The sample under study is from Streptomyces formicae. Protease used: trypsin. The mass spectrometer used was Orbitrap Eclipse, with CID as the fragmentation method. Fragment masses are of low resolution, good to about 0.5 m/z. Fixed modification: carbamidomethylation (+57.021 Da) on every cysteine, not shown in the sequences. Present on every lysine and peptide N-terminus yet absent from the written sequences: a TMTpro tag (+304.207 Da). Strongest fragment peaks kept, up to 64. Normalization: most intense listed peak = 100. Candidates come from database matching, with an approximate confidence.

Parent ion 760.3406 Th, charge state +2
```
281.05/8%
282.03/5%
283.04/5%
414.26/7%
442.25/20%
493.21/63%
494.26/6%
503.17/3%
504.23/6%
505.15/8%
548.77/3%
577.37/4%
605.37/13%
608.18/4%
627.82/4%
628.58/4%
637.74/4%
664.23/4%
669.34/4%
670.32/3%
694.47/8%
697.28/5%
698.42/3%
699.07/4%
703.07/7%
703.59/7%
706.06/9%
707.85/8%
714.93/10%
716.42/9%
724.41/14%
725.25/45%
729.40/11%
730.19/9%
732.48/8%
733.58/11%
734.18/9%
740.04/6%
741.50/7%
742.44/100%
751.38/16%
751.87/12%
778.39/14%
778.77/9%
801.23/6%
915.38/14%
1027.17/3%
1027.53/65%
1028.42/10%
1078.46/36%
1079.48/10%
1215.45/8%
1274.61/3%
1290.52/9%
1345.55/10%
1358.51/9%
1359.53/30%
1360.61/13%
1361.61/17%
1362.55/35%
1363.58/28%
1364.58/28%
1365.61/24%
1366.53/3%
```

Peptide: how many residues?
Residues: 9.

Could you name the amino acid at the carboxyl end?
R, arginine.

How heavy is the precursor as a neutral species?
Neutral mass: 1518.667 Da; formula: (m/z − 1.00728) × 2.

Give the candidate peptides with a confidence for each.
HYFCDSCAR
How sure: 0.99

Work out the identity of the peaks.
a(1)+ = 414.26 | b(1)+ = 442.25 | y(4)+ = 493.21 | y(4)+ iso1 = 494.26 | a(2)+ = 577.37 | b(2)+ = 605.37 | y(5)+ = 608.18 | a(3)+ = 724.41 | p-H2O++ = 751.38 | y(7)+ = 915.38 | b(5)+ = 1027.53 | b(5)+ iso1 = 1028.42 | y(8)+ = 1078.46 | y(8)+ iso1 = 1079.48 | b(7)+ = 1274.61 | b(8)+ = 1345.55

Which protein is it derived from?
Small CPxCG-related zinc finger protein (KY5_5312, A0A291QEV1), residues 37 to 45.